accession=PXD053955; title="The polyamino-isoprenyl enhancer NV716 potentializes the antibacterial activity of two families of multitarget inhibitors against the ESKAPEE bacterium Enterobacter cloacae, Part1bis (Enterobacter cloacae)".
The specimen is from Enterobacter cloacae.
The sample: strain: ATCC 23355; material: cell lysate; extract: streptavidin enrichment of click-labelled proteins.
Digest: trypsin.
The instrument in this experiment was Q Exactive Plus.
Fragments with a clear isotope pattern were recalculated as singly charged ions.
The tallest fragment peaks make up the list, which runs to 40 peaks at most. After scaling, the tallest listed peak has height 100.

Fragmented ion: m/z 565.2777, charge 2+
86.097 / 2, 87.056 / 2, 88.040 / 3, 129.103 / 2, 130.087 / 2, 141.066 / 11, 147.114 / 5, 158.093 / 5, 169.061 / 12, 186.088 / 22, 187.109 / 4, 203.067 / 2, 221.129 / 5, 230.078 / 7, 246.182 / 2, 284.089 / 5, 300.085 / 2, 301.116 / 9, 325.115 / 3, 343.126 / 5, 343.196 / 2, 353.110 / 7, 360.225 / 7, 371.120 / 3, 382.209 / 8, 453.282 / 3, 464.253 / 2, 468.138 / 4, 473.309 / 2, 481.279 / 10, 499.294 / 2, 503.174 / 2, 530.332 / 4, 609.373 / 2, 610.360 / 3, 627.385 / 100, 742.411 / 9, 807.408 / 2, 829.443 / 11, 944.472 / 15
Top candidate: ANDSDPGLNVK
Match confidence: 0.99
Modifications: none
Calculated monoisotopic mass: 1128.5411 Da
Error: -0.2 ppm
Backbone bonds with an ion: 9 of 10
Observed mass: 1128.541 Da
Residues whose order the peaks leave open: A1-N2
Fragment ions:
147.114	y1+
246.182	y2+
360.225	y3+
473.309	y4+
530.332	y5+
627.385	y6+
742.411	y7+
829.443	y8+
944.472	y9+
186.088	b2+
301.116	b3+
503.174	b5+
129.103	y1-H2O+
130.087	y1-NH3+
343.196	y3-NH3+
610.360	y6-NH3+
169.061	b2-NH3+
284.089	b3-NH3+
371.120	b4-NH3+
158.093	a2+
203.067	internal DS
230.078	internal ND
382.209	internal PGLN
481.279	internal PGLNV
86.097	immonium L/I
87.056	immonium N
88.040	immonium D